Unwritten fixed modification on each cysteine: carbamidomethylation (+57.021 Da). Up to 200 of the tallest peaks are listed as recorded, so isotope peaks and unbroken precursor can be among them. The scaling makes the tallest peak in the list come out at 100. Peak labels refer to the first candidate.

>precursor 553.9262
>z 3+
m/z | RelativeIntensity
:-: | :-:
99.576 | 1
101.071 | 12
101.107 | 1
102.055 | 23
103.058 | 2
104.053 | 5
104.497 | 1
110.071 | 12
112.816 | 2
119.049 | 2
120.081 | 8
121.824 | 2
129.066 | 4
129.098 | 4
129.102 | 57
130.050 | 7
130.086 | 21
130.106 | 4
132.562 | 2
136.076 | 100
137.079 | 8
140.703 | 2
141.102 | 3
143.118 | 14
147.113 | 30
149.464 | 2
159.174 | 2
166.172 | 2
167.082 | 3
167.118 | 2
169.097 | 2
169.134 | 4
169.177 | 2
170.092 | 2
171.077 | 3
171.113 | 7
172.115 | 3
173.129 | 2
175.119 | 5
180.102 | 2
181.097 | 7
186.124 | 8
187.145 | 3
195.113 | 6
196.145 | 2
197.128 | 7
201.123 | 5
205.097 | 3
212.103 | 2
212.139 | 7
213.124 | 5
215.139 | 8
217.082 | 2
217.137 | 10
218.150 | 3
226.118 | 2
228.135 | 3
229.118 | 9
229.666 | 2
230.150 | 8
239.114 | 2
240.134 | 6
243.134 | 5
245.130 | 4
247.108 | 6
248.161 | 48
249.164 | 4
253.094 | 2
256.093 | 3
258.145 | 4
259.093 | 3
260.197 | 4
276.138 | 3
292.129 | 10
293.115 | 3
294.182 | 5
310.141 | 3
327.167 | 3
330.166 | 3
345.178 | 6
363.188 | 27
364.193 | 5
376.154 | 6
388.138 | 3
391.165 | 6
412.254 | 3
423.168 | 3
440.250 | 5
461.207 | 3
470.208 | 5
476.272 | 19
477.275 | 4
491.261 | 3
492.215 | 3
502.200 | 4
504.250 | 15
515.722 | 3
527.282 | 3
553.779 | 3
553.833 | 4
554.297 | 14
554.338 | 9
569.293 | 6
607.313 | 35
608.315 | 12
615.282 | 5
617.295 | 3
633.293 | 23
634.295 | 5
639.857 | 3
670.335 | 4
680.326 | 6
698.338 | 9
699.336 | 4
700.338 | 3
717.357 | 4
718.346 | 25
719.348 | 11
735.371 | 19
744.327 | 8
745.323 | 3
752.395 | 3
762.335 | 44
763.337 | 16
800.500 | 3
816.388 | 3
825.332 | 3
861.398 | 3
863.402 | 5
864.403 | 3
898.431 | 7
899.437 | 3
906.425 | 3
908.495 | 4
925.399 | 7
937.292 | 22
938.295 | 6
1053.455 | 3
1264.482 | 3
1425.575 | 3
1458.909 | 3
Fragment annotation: 101.071 (imm Q), 101.107 (a1), 102.055 (imm E), 103.058 (imm E isotope), 104.053 (imm M), 129.102 (y1-H2O), 130.086 (y1-NH3), 130.106 (y1-H2O isotope), 136.076 (imm Y), 137.079 (imm Y isotope), 147.113 (y1), 201.123 (internal-DL-CO), 212.139 (b2-CH4SO), 215.139 (internal-LE-CO), 217.082 (internal-DT), 217.137 (internal-MI-CO), 229.118 (internal-DL), 230.150 (y2-H2O), 243.134 (internal-LE), 245.130 (internal-MI), 248.161 (y2), 249.164 (y2 isotope), 259.093 (internal-EE), 276.138 (b2), 292.129 (internal-YQ), 293.115 (internal-EY), 327.167 (b3-CH4SO), 330.166 (internal-IDT), 345.178 (y3-H2O), 363.188 (y3), 364.193 (y3 isotope), 376.154 (internal-M(ox)DL), 391.165 (b3), 423.168 (internal-YQM), 440.250 (b4-CH4SO), 461.207 (internal-MIDT), 476.272 (y4), 477.275 (y4 isotope), 504.250 (b4), 569.293 (b5-CH4SO), 607.313 (y5), 608.315 (y5 isotope), 615.282 (b5-H2O), 633.293 (b5), 634.295 (b5 isotope), 698.338 (b6-CH4SO), 699.336 (b6-CH4SO isotope), 700.338 (b6-CH4SO 2nd isotope), 717.357 (y6-H2O), 718.346 (y6-NH3), 719.348 (y6-NH3 isotope), 735.371 (y6), 744.327 (b6-H2O), 745.323 (b6-H2O isotope), 762.335 (b6), 763.337 (b6 isotope), 861.398 (b7-CH4SO), 898.431 (y7), 899.437 (y7 isotope), 925.399 (b7), 1053.455 (b8)
Top candidate: KM(ox)DLEEYQMIDTK - 99%
PTMs: oxidation on M2; Formula: C70H114N16O26S2; Theoretical neutral mass: 1658.7532 Da; Error: +2.2 ppm; Bonds covered: 11 of 12; Measured neutral mass: 1658.757 Da

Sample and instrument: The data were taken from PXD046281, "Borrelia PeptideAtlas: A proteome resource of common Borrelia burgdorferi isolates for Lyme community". The sample material stems from Borreliella burgdorferi.